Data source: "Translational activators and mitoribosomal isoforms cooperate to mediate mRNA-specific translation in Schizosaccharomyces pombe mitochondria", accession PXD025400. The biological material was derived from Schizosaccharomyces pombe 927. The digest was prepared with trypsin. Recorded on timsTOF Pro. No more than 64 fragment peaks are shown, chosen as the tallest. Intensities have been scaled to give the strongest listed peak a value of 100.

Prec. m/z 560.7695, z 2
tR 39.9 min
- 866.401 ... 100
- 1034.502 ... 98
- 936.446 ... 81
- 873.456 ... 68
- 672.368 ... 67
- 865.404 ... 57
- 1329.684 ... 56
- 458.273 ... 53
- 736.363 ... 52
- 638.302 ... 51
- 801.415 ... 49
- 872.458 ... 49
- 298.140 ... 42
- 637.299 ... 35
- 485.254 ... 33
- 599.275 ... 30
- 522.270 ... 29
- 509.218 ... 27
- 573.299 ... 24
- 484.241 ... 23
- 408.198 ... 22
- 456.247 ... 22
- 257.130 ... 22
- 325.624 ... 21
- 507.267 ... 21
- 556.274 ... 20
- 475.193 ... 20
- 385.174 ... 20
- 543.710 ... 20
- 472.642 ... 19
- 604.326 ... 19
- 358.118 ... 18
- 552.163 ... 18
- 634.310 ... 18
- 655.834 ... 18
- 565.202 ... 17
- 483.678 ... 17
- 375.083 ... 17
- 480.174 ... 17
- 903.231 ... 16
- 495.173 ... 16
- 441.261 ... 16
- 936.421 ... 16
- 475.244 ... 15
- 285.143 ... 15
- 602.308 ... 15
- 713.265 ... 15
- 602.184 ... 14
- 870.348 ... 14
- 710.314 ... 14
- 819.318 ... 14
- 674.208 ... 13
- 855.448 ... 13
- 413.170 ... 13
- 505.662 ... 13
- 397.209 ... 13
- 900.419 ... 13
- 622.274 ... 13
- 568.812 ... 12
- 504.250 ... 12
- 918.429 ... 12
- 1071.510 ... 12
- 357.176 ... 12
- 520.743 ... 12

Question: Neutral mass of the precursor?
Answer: It comes to 1119.524 Da, via (m/z − 1.00728) × 2.

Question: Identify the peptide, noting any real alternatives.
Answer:
#1 SPAEVDIM[Oxidation]SR (confidence 99%)

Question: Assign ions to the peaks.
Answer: 936.446 = y8, 672.368 = y6-CH4SO, 865.404 = y7, 458.273 = y4-CH4SO, 736.363 = y6, 801.415 = y7-CH4SO, 298.140 = int(PAE), 637.299 = y5, 599.275 = b6, 522.270 = y4, 573.299 = y5-CH4SO, 484.241 = b5, 456.247 = a5, 385.174 = b4, 397.209 = int(PAEV), 504.250 = y4-H2O, 918.429 = y8-H2O, 357.176 = a4

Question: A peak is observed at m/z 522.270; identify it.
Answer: Peak at m/z 522.270, assigned y4: the last 4 residues (IMSR), charge 1+.